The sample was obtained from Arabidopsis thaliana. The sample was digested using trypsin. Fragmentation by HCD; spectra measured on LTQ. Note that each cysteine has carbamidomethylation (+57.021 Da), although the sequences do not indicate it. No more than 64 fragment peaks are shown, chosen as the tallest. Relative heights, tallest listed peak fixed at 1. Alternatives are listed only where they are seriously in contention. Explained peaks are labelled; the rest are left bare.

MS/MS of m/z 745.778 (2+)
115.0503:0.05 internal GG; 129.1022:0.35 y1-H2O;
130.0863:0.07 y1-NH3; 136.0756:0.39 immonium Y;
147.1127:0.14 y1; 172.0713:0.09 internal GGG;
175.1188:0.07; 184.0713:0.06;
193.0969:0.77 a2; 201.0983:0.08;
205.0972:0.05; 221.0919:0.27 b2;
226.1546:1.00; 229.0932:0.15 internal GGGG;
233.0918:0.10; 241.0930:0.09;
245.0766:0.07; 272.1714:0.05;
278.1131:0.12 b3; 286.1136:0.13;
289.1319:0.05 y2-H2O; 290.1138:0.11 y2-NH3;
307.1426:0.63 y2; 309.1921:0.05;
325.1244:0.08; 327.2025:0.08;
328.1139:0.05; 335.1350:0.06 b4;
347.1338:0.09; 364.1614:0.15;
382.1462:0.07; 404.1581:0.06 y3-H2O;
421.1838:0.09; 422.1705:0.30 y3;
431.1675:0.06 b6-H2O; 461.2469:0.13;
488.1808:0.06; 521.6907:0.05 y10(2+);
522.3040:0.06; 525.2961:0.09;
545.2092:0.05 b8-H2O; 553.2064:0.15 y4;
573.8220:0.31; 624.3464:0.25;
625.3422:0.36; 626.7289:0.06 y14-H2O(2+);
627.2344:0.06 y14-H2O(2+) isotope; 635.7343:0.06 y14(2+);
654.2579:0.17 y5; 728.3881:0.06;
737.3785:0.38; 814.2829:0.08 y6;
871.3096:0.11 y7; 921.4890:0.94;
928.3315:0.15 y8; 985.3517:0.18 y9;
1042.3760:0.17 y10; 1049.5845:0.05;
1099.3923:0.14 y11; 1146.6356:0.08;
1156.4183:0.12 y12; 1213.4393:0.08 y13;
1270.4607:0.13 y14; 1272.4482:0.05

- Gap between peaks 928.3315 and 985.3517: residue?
  Peak-to-peak difference 57.0202; matches glycine (G), residue mass 57.0215.

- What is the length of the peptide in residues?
  Residues: 16.

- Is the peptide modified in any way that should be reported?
  No, nothing to report.

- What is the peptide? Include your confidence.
  GYGGGGGGGGCTMDCK
Chance of being right: 0.99

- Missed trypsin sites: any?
  None.

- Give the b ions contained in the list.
  b2, b3 and b4.

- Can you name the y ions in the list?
  y1, y2, y3, y4, y5, y6, y7, y8, y9, y10, y11, y12, y13 and y14.